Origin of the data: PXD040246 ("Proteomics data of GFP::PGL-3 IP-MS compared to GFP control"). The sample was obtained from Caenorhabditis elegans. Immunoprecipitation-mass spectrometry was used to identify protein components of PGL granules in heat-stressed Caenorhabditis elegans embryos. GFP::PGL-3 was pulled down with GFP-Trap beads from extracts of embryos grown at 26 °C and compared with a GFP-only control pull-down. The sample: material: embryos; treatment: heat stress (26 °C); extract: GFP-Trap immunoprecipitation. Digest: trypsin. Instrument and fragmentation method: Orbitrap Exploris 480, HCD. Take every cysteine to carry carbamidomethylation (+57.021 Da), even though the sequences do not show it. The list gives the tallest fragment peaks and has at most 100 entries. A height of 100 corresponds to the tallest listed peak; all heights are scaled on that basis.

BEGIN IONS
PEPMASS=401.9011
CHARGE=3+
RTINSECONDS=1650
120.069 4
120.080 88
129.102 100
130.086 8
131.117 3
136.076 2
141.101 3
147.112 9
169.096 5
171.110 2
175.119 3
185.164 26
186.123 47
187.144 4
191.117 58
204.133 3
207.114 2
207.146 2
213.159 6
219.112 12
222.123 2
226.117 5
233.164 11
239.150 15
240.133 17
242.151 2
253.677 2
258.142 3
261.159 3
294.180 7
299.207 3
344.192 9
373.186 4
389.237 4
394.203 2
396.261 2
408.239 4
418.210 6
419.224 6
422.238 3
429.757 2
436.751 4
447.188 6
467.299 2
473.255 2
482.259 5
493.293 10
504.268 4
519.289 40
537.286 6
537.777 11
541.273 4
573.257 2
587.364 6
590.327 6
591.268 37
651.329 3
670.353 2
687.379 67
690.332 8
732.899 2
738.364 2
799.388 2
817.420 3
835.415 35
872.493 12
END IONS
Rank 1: AFIGKPAPQFK
How sure: confident
Formula: C59H90N14O13
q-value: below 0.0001
Measured neutral mass: 1202.681 Da
Fragment assignments: Imm-F 120.080, y1-H2O 129.102, y1-NH3 130.086, int(PA-CO) 141.101, y1 147.112, int(PA) 169.096, int(IG) 171.110, int(GK) 186.123, a2 191.117, b2 219.112, int(PQ) 226.117, int(FI-CO) 233.164, int(FI) 261.159, y2 294.180, int(IGK) 299.207, y6^2+ 344.192, int(PQF) 373.186, int(PAPQ) 394.203, int(IGKP) 396.261, y7^2+ 408.239, y3 422.238, y8^2+ 436.751, y9^2+ 493.293, y4 519.289, int(PAPQF) 541.273, y5 590.327, y6-NH3 670.353, y6 687.379, y8 872.493